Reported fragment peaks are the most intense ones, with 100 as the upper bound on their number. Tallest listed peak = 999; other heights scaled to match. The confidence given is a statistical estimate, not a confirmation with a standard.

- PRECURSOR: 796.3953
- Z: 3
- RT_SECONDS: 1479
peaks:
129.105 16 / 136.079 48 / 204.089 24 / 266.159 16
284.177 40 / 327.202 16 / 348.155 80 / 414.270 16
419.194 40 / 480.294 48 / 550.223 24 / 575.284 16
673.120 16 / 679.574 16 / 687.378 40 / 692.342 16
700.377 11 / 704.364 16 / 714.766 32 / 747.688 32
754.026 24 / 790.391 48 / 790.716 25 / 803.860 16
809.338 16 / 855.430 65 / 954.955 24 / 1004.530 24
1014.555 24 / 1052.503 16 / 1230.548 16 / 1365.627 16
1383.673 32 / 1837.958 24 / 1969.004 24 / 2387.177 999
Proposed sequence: [Acetyl]-AYAAMKPTKPGFEESQEPVHK, probable, 90%
Molecular formula: C107H163N27O33S
Monoisotopic mass: 2386.1627 Da
Error: +0.6 ppm
Share of listed intensity explained: 79%
Bonds covered: 8 of 20
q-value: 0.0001
Protein: 40S ribosomal protein S20-2 (CEY00_Acc03549, A0A2R6PM00)
Order not shown by the fragments: A1-Y2, P7-K9, P10-E17, P18-V19, H20-K21
Fragment matches: 284.177 y2; 480.294 y4; 1383.673 y12; 692.342 y12++; 855.430 y15++; 1837.958 y16; 1969.004 y17; 704.364 y19+++; 348.155 b3; 419.194 b4; 550.223 b5; 1004.530 b9; 1052.503 b19++; 1365.627 y12-H2O; 790.391 p-H2O+++; 790.716 p-NH3+++; 2387.177 p; 327.202 internal KPT

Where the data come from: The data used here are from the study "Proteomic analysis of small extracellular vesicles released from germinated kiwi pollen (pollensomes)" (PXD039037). Sample organism: Actinidia chinensis. Conditions of this sample: material: extracellular vesicles from pollen; treatment: germinated pollen; medium: germination medium (10% sucrose, boric acid, calcium nitrate). The peptides come from proteins digested with trypsin. What were the spectra measured on? TripleTOF 6600.